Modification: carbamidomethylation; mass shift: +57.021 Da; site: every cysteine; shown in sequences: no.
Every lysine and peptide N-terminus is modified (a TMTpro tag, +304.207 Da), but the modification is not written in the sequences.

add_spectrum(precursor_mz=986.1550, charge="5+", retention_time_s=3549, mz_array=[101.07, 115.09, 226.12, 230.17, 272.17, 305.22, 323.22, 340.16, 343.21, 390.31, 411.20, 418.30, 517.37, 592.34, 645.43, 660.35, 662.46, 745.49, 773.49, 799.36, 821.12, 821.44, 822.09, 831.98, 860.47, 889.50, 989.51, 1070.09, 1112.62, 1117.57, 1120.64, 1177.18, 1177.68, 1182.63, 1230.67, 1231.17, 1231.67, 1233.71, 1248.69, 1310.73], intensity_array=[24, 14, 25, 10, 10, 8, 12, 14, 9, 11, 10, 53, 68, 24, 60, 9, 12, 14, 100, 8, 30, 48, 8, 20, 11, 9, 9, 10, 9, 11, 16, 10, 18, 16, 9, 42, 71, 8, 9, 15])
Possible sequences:
- LVQQPQNASTFINRPALGILPPENFVDKLQESLMSVAPR, almost certain, 99%
Modifications: only the fixed ones
Calculated monoisotopic mass: 4925.7087 Da
Precursor error: +6.1 ppm
Bond coverage: 18 of 38
From protein: 4-aminobutyrate aminotransferase, mitochondrial (Abat, P61922)
Protein positions: 115-153
Taxon: Mus musculus
Order not fixed by the main ion series: P5-A8, S9-G18, P22-V26, S32-L33, M34-V36, P38-R39
Identified fragments:
101.07  immonium Q
226.12  int. QP
272.17  y2
305.22  tag ion
340.16  int. PQN
343.21  y3
390.31  a1
411.20  int. PQNA
418.30  b1
517.37  b2
645.43  b3
660.35  y6
745.49  a4
773.49  b4
821.12  y19 3+
831.98  y12 2+
860.47  y8
889.50  y13 2+
989.51  y9
1117.57  y10
1120.64  b18 2+
1177.18  b19 2+
1177.68  b19 2+ isotope
1182.63  y18 2+
1230.67  y11
1231.17  y19 2+
1231.67  y19 2+ isotope
1233.71  b20 2+
1248.69  y31 3+

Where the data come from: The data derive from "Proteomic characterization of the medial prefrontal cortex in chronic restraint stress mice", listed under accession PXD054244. Taxonomy: Mus musculus. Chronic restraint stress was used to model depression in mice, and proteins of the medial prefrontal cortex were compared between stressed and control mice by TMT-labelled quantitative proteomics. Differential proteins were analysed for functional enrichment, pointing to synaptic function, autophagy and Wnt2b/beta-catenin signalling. Conditions of this sample: material: medial prefrontal cortex. Protein digestion was performed with trypsin. Data acquired on Orbitrap Fusion Lumos.